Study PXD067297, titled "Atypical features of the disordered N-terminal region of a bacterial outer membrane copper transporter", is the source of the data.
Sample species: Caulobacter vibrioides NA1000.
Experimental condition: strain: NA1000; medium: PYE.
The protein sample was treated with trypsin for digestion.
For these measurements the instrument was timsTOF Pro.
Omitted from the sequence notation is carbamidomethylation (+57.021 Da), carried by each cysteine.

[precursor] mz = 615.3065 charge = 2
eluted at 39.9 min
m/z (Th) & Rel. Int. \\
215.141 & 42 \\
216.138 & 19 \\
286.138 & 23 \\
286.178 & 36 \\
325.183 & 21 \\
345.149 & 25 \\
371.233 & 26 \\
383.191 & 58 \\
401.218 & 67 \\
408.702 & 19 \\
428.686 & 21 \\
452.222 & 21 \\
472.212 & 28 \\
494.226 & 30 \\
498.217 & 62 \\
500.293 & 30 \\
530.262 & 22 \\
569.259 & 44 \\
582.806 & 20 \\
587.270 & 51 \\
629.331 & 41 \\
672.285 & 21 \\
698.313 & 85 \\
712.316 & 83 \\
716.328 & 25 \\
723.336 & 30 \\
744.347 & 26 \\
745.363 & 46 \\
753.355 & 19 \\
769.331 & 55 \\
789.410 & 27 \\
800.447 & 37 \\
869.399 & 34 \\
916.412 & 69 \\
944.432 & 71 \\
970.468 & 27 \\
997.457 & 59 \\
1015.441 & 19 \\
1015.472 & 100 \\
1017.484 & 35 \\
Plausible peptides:
- VFGPVEDAEAPV - confident
Elemental formula: C56H84N12O19
Precursor error: +0.7 ppm
Backbone bonds with an ion: 6 of 11
Neutral mass: 1228.598 Da
Residues whose order the peaks leave open: V1-P4, A8-E9, P11-V12
Annotation: {"y2 +PV": 215.141, "y3 +A": 286.178, "b4": 401.218, "b5 +V": 500.293, "b6 +E": 629.331, "b7 +D": 744.347, "b9 +AE": 944.432, "b10 +A": 1015.472, "y7-H2O": 712.316, "b10-H2O": 997.457, "int. GPVE": 383.191}